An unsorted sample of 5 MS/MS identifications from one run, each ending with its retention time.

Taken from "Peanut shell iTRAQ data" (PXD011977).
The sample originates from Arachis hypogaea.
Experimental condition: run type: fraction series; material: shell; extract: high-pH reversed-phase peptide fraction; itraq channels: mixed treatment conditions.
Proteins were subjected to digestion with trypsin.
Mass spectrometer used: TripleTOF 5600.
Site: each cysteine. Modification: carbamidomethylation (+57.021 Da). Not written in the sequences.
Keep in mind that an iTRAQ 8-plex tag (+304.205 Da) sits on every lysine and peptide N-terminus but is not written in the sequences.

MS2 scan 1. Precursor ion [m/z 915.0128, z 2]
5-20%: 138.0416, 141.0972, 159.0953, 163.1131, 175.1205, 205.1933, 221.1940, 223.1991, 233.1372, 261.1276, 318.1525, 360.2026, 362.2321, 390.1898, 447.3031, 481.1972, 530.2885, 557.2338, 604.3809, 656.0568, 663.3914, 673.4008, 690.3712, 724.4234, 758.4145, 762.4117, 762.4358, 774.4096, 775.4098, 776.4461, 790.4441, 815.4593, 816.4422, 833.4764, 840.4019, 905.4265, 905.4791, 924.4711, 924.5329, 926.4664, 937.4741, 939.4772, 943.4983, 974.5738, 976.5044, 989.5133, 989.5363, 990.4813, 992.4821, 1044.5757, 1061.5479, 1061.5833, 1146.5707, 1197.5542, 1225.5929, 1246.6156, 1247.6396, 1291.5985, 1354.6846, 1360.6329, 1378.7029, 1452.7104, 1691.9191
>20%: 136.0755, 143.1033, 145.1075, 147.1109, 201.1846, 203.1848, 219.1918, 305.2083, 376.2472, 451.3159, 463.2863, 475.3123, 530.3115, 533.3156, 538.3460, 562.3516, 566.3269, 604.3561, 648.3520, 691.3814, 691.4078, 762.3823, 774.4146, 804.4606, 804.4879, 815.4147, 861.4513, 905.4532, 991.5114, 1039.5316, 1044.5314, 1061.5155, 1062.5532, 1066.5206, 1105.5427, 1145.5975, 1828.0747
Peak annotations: {"cleaved tag": 305.2083, "b1+": 376.2472, "y1+": 451.3159, "b2+": 475.3123, "y2+": 538.3460, "b3+": 604.3561, "y3+": 724.4234, "a4+": 762.4358, "b4+": 790.4441, "b5+": 905.4791, "b6+": 976.5044, "y6+": 1039.5316, "b7+": 1105.5427, "y7+": 1225.5929, "b8+": 1291.5985, "b9-H2O+": 1360.6329}
Interpretation: AVEWDAEWSK, probability 99%
RT: 25.8 min

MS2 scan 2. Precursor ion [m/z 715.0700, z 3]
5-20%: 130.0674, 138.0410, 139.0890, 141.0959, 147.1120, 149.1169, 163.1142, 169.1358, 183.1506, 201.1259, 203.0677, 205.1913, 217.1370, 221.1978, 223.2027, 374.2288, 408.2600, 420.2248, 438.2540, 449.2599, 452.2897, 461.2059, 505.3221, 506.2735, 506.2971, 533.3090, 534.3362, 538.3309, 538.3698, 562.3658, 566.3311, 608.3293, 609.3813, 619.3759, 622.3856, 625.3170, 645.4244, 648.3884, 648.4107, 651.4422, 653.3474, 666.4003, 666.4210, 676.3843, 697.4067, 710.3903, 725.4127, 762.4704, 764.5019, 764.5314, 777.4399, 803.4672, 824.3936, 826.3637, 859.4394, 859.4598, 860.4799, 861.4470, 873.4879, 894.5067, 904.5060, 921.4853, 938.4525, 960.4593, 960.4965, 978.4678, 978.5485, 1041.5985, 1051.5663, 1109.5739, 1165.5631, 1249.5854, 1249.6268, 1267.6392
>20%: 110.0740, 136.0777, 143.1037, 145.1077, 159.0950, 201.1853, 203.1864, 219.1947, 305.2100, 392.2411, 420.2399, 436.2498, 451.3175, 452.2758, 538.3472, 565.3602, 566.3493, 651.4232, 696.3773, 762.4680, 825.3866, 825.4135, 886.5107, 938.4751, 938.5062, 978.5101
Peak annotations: {"cleaved tag": 305.2100, "b1+": 392.2411, "b2+": 449.2599, "y1+": 451.3175, "b3+": 506.2971, "y2+": 566.3493, "y3-NH3+": 648.3884, "b4+": 653.3474, "b5+": 710.3903, "y4+": 762.4680, "b6+": 825.4135, "y5-NH3+": 873.4879, "b7+": 938.4751, "b8+": 1051.5663}
Interpretation: SGGFGDILSDQPVDK, probability 99%
RT: 26.9 min

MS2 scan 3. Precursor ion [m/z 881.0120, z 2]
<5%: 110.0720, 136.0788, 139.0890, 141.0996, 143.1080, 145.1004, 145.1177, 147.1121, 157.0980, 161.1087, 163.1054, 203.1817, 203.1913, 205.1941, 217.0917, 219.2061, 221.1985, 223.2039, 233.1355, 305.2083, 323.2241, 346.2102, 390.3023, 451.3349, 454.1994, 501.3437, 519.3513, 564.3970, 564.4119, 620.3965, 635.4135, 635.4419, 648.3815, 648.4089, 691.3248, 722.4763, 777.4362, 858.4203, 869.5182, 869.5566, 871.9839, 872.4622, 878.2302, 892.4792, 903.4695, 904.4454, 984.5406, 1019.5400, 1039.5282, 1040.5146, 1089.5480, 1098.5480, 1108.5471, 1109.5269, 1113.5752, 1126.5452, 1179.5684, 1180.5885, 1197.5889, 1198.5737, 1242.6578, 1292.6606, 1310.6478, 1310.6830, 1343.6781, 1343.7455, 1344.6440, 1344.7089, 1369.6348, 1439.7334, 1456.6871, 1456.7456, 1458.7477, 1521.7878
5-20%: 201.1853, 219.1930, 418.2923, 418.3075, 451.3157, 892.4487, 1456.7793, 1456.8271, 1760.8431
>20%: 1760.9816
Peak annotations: {"a1+": 390.3023, "b1+": 418.2923, "y1+": 451.3157, "b2-H2O+": 501.3437, "b2+": 519.3513, "y2+": 564.3970, "a3+": 620.3965, "y3+": 635.4419, "b3+": 648.3815, "y4+": 722.4763, "b4+": 777.4362, "y5+": 869.5566, "parent-H2O++": 871.9839, "b5+": 892.4487, "b6+": 1039.5282, "b7-H2O+": 1108.5471, "b7+": 1126.5452, "b8-H2O+": 1179.5684, "b8+": 1197.5889, "y8+": 1242.6578, "b9-H2O+": 1292.6606, "b9+": 1310.6830, "y9+": 1343.6781, "parent+": 1760.9816}
Interpretation: LTEEDFSALK, probability 99%
RT: 27.0 min

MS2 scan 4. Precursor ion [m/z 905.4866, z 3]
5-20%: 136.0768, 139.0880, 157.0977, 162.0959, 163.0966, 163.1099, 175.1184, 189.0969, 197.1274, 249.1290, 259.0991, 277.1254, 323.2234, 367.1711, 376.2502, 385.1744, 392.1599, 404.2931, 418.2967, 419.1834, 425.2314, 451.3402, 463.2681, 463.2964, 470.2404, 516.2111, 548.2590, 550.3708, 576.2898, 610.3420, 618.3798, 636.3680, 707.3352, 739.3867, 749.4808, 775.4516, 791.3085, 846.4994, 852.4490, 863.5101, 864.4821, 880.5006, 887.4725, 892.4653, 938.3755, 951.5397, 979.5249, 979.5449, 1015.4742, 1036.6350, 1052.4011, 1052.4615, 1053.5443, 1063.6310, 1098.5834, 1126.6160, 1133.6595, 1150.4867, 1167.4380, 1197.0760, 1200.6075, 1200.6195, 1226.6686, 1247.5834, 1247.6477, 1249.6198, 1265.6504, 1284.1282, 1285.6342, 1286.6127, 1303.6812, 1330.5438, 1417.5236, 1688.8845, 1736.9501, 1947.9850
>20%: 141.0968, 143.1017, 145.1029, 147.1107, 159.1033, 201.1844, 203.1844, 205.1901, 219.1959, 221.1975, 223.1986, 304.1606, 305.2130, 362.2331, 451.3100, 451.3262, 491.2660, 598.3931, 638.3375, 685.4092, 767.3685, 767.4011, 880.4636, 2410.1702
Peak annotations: {"cleaved tag": 305.2130, "b1+": 362.2331, "y1+": 451.3262, "y2+": 598.3931, "a3+": 610.3420, "b3+": 638.3375, "y3+": 685.4092, "b4+": 767.4011, "b5+": 880.4636, "a6+": 951.5397, "b6+": 979.5449, "b15++": 1015.4742, "b7+": 1126.6160, "y7+": 1200.6195, "y14+": 1947.9850}
Interpretation: GEFEIVFVSSDRDEDSFK, probability 99%
RT: 33.4 min

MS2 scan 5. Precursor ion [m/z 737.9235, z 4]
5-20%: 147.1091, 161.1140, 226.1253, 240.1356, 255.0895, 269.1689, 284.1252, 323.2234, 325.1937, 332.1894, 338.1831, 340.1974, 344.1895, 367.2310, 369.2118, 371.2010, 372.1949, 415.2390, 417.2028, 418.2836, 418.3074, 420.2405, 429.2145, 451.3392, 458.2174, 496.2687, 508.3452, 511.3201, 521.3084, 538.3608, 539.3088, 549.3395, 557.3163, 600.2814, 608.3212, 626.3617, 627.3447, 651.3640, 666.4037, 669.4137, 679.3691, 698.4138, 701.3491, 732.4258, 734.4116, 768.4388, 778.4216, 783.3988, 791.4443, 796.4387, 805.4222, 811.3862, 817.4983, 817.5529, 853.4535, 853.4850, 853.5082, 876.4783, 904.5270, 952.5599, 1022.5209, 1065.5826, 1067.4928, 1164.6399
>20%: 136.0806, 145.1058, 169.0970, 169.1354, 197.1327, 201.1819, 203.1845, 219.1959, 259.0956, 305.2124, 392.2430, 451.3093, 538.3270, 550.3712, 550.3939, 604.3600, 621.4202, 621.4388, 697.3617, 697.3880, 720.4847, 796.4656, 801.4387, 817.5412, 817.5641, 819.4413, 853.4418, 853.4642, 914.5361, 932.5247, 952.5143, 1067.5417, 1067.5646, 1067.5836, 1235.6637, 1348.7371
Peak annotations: {"internal PAA": 240.1356, "internal DPA": 284.1252, "cleaved tag": 305.2124, "internal PVAV": 367.2310, "b1+": 392.2430, "internal PAIM(+15.99)": 429.2145, "y1+": 451.3093, "a2+": 511.3201, "b2-H2O+": 521.3084, "b2+": 539.3088, "y2+": 550.3939, "y3+": 621.4202, "b4-H2O+": 679.3691, "b4+": 697.3880, "y4+": 720.4847, "b5+": 796.4387, "y5+": 817.5412, "b6+": 853.4642, "b8+": 1067.5646, "b9+": 1164.6399, "b10+": 1235.6637, "b11+": 1348.7371}
Interpretation: SFSAVGVDPAIM(+15.99)GVGPAAAIPVAVK, probability 98%
RT: 38.6 min